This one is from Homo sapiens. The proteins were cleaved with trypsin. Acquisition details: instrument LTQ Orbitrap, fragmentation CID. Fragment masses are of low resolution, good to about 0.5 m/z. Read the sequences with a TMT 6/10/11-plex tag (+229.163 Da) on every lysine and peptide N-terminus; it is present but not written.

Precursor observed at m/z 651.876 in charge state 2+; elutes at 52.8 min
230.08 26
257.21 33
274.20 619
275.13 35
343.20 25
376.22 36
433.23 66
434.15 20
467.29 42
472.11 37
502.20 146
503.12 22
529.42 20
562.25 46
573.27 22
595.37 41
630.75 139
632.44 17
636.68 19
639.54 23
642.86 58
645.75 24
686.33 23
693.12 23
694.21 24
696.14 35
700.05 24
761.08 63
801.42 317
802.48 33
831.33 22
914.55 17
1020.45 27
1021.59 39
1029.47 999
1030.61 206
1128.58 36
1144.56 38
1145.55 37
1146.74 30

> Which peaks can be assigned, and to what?
274.20 = y2 +VR, 502.20 = y4 +LD, 831.33 = y7 +TLD, 343.20 = b1 +L, 573.27 = b3 +ET, 686.33 = b4 +L, 801.42 = b5 +D, 914.55 = b6 +L, 1029.47 = b7 +D, 1128.58 = b8 +V, 642.86 = precursor-H2O 2+, 503.12 = y4 M+1, 802.48 = b5 M+1, 1030.61 = b7 M+1

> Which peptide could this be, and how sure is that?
{"LETLDLDVR": "99%"}

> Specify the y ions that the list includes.
y2, y4 and y7.

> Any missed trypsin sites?
It has none.

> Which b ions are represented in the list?
b1, b3, b4, b5, b6, b7 and b8.

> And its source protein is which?
Cyclin-T2 (CCNT2, O60583), residues 445 to 453.